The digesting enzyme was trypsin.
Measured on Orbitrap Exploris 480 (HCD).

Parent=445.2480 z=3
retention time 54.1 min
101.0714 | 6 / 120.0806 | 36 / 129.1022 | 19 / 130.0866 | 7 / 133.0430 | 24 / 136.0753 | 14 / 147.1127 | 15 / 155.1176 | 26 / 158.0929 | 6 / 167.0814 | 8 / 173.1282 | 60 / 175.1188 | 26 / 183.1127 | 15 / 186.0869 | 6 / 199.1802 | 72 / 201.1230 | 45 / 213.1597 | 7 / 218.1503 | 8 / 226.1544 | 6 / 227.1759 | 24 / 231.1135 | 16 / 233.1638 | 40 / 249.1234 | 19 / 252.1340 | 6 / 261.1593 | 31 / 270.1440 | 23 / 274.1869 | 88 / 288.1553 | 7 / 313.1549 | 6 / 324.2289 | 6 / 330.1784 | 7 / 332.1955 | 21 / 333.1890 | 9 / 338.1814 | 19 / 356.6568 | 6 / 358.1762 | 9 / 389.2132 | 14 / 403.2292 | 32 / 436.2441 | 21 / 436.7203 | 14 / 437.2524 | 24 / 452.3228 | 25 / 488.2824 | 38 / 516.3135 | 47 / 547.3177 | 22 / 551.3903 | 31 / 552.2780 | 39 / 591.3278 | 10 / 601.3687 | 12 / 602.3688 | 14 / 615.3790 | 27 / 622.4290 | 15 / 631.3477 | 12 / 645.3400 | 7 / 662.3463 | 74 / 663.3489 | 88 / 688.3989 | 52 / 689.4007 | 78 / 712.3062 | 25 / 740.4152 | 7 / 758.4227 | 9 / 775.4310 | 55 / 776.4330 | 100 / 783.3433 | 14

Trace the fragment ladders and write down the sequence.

The precursor m/z of 445.2480 at charge 3+ translates to a neutral mass of 1332.722 Da.

y series from the C-terminal end, starting value H2O + H+ (19.018):
y1 175.1188: +156.1010 = R
y2 338.1814: +163.0626 = Y
y3 437.2524: +99.0710 = V
y4 552.2780: +115.0256 = D
y5 712.3062: +160.0282 = C(+57.02)
y6 783.3433: +71.0371 = A
Spacing between the final y ion and MH+: 550.39 = a stretch that the mass alone does not identify

b ladder, read from the N-terminal end, beginning with a proton (1.007):
b2 226.1544: +225.1471 = a gap that fits K + P (order open)
b4 452.3228: +226.1684 = perhaps L/I + L/I
b5 551.3903: +99.0675 = V
b6 622.4290: +71.0387 = A

That gives <225.1471><226.1684>VAC[+57.0215]DVYR; these steps do not settle the rest.

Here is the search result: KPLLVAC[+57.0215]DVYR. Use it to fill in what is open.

225.1471 = KP (calculated 225.148)
226.1684 = LL (calculated 226.168)
The whole peptide comes to 1332.722 Da, against 1332.722 measured.

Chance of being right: 0.99
Explained peaks: 133.0430 (immonium C(cam)), 136.0753 (immonium Y), 158.0929 (y1-NH3), 175.1188 (y1), 218.1503 (b4-NH3++), 226.1544 (b2), 338.1814 (y2), 356.6568 (y5++), 437.2524 (y3), 452.3228 (b4), 551.3903 (b5), 552.2780 (y4), 622.4290 (b6), 712.3062 (y5), 783.3433 (y6)